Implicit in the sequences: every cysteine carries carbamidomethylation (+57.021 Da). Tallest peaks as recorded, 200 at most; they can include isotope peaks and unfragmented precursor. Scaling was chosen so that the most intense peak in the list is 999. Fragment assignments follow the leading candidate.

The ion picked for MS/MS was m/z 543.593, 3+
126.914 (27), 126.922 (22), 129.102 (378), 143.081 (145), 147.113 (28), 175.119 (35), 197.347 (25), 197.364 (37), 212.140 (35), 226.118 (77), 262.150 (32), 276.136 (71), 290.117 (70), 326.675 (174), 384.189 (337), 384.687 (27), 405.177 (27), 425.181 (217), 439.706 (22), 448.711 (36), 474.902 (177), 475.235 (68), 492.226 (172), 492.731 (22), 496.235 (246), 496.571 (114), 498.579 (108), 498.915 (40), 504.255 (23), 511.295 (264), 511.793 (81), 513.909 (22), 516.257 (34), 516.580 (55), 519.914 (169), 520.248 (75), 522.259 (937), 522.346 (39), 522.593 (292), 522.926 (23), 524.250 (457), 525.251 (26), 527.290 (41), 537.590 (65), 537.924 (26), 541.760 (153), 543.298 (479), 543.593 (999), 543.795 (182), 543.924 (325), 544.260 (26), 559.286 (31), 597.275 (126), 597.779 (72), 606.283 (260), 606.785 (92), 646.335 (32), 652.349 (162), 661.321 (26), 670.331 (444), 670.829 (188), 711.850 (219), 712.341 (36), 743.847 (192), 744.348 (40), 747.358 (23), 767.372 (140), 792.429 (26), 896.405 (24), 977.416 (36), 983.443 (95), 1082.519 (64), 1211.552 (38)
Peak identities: 175.119 [y1 +R], 262.150 [y2 +S], 425.181 [y3 +M(+31.99)], 524.250 [y4 +V], 652.349 [y5 +K], 326.675 [y5^2+], 767.372 [y6 +D], 384.189 [y6^2+], 896.405 [y7 +E], 448.711 [y7^2+], 983.443 [y8 +S], 492.226 [y8^2+], 1082.519 [y9 +V], 541.760 [y9^2+], 1211.552 [y10 +E], 606.283 [y10^2+], 670.331 [y11^2+ +K], 743.847 [y12^2+ +M(+15.99)], 496.235 [y12^3+], 519.914 [y13^3+ +A], 143.081 [b2 +AA], 290.117 [b3 +M(+15.99)], 977.416 [b9], 439.706 [y7-H2O^2+], 597.275 [y10-H2O^2+], 661.321 [y11-H2O^2+], 711.850 [y12-CH4SO^2+], 226.118 [b3-CH4SO], 522.259 [prec-CH4SO^3+], 537.590 [prec-H2O^3+], 543.593 [prec^3+], 276.136 [internal M(+15.99)K], 405.177 [internal M(+15.99)KE], 384.687 [y6^2+ isotope], 492.731 [y8^2+ isotope], 496.571 [y12^3+ isotope], 520.248 [y13^3+ isotope], 522.593 [prec-CH4SO^3+ isotope], 522.926 [prec-CH4SO^3+ 2nd isotope], 525.251 [y4 isotope], 537.924 [prec-H2O^3+ isotope], 543.924 [prec^3+ isotope], 544.260 [prec^3+ 2nd isotope], 597.779 [y10-H2O^2+ isotope], 606.785 [y10^2+ isotope], 670.829 [y11^2+ isotope], 744.348 [y12^2+ isotope]
Peptide call: AAM(+15.99)KEVSEDKVM(+31.99)SR (0.90)
Chemical formula: C64H113N19O26S2
Theoretical neutral mass: 1627.7546 Da
Share of listed intensity explained: 77%
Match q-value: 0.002
Residues the ladder does not order: none

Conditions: Protein digestion was performed with trypsin. The peptide ions were fragmented by HCD.